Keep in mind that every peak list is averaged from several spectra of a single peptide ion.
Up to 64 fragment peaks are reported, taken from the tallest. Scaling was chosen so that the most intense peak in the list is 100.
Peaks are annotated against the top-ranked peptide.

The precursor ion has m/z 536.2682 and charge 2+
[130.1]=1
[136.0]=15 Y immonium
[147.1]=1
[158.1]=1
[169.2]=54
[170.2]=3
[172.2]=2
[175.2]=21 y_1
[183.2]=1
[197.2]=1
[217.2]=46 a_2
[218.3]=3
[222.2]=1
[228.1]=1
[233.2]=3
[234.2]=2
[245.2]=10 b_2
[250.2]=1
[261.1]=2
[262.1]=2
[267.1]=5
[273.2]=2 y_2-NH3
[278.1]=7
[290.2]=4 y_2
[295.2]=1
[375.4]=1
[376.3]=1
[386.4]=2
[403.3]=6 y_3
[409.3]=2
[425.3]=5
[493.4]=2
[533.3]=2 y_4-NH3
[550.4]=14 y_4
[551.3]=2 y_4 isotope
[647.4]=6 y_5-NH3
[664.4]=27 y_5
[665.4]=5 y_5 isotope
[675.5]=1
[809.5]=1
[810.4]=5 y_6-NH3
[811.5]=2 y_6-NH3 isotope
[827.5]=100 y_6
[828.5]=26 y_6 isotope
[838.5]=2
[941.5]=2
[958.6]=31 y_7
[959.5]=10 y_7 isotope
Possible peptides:
1) IMYNFLDR	99%
Mods: none
Calculated mass: 1070.5219 Da
Bonds covered: 7 of 7

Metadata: Derived from Zea mays. Note that fragmentation was by HCD. Low-resolution MS/MS; allow 0.5 m/z on fragment masses.